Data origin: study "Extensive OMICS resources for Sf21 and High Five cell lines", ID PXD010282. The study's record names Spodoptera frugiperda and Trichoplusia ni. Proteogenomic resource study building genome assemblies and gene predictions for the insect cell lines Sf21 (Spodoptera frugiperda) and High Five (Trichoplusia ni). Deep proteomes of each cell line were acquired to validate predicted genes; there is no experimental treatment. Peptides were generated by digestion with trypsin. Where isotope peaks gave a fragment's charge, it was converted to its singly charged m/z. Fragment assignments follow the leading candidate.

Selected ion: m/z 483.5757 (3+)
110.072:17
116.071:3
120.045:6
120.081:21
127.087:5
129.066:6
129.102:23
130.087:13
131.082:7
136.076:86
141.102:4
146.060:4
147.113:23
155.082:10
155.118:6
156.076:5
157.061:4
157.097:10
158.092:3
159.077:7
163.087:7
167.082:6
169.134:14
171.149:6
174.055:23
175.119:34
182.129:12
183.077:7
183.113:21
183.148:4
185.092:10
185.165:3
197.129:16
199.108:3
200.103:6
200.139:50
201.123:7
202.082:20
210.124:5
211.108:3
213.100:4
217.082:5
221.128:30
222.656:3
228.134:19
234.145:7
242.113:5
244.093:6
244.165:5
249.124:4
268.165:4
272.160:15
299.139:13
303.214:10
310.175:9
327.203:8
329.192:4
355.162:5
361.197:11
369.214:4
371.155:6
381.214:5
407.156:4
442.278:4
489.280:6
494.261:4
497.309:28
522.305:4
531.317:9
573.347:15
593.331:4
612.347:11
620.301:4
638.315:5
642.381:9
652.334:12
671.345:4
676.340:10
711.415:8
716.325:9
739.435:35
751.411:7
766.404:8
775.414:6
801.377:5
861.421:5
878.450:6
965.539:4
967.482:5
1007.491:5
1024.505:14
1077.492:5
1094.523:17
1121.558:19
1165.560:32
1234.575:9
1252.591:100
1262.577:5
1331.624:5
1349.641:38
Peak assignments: 175.119 (y1); 222.656 (y3^2+); 573.347 (y4); 878.450 (y6); 1007.491 (y7); 1094.523 (y8); 1165.560 (y9); 1252.591 (y10); 1349.641 (y11); 197.129 (b2); 158.092 (y1-NH3); 671.345 (y5-NH3); 861.421 (y6-NH3); 1077.492 (y8-NH3); 1234.575 (y10-H2O); 1331.624 (y11-H2O); 169.134 (a2); 407.156 (internal SEW(kyn))
Possible sequences: {"VPSASEW(kyn)DELRR": "high, 90%"}
Modifications: oxidation to kynurenine on W7; Elemental formula: C61H97N19O22; Precursor error: -0.2 ppm; Neutral mass: 1447.705 Da; Residues whose order the peaks leave open: W7-D8, L10-R11